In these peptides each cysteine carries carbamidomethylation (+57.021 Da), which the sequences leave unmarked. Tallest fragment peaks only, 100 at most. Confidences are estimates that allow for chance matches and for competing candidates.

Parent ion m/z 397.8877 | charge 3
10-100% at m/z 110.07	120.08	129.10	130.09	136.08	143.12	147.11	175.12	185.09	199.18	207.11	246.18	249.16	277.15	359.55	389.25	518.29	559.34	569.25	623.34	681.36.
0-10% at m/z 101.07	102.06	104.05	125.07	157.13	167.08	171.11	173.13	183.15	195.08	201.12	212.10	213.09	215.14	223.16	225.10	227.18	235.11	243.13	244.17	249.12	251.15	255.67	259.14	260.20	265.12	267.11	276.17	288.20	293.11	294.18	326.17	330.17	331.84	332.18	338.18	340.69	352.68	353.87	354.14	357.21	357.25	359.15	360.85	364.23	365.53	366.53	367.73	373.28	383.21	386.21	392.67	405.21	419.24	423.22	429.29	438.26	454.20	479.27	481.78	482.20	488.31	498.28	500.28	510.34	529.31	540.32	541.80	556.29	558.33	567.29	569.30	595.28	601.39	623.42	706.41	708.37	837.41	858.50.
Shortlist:
#1 DPNNQLHIIK	0.90
PTMs: none
Theoretical neutral mass: 1190.6408 Da
Explained intensity: 18%
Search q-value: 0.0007
Organism: Mus musculus
Precursor neutral mass: 1190.641 Da
Order not fixed by the main ion series: N3-Q5
Identified fragments: 101.07 -> imm(Q) | 110.07 -> imm(H) | 129.10 -> y1-H2O | 130.09 -> y1-NH3 | 147.11 -> y1 | 185.09 -> a2 | 195.08 -> b2-H2O | 213.09 -> b2 | 255.67 -> y4^2 | 260.20 -> y2 | 359.55 -> y9^3 | 367.73 -> y6-NH3^2 | 373.28 -> y3 | 481.78 -> y8-NH3^2 | 510.34 -> y4 | 623.42 -> y5

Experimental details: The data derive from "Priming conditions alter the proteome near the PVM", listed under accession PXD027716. The sample derives from Mus musculus. The sample: strain: T. gondii ME49 expressing GFP and luciferase; material: bone marrow-derived dendritic cells; treatment: Toxoplasma gondii infection; time: 2 h post-infection. Protease: trypsin. Fragment spectra were generated by HCD and measured on Q Exactive HF.